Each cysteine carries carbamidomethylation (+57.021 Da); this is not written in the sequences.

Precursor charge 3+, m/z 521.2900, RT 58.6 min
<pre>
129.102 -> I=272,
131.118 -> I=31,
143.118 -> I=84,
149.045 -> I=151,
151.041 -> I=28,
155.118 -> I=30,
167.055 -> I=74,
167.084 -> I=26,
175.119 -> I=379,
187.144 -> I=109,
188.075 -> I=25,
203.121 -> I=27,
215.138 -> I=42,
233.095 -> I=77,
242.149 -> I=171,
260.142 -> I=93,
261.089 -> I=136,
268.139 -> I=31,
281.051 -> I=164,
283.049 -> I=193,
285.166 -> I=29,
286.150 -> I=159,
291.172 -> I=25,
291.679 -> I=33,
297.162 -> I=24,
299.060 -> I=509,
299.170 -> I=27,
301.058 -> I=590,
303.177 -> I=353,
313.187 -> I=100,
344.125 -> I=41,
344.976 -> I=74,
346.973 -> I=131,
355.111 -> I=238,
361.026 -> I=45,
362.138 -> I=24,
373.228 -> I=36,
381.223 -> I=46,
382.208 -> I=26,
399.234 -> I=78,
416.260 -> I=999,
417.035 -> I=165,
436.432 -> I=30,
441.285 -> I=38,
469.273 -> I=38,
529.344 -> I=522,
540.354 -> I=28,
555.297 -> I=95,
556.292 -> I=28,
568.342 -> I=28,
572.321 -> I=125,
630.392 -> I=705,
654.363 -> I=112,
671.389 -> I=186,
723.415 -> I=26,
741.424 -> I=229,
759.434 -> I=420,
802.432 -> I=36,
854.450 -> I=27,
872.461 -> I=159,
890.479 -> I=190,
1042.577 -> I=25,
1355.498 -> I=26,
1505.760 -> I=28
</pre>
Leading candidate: MKLQAVMETLLQR isolated at M+1
Assignment confidence: strong, 90%
Mods: none
Formula: C67H121N19O19S2
Theoretical neutral mass: 1559.8528 Da
Source protein: AT-rich interactive domain-containing protein 3A (ARID3A, Q99856)
Taxon: Homo sapiens
Observed mass: 1560.848 Da (M+1 peak)
Order taken from the database: M1-K2, Q4-A5
Peak labels: y3 (416.260), y5 (630.392), y4 (529.344), y6 (759.434), y1 (175.119), y2 (303.177), y6-H2O (741.424), y7 (890.479), b6 (671.389), int LQ (242.149), y2-NH3 (286.150), y7-H2O (872.461), int ME (261.089), b5 (572.321), b6-NH3 (654.363), int TL-CO (187.144), int LQA (313.187), b5-NH3 (555.297), b2 (260.142), y3-NH3 (399.234), int ME-CO (233.095), int TL (215.138), int MET-H2O (344.125), b3 (373.228), b7 (802.432), y2-H2O (285.166), int QAV (299.170), y9-H2O (1042.577), int MET (362.138)

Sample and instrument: The sample was prepared from Homo sapiens. Cleavage enzyme: trypsin. MS/MS fragmentation: HCD.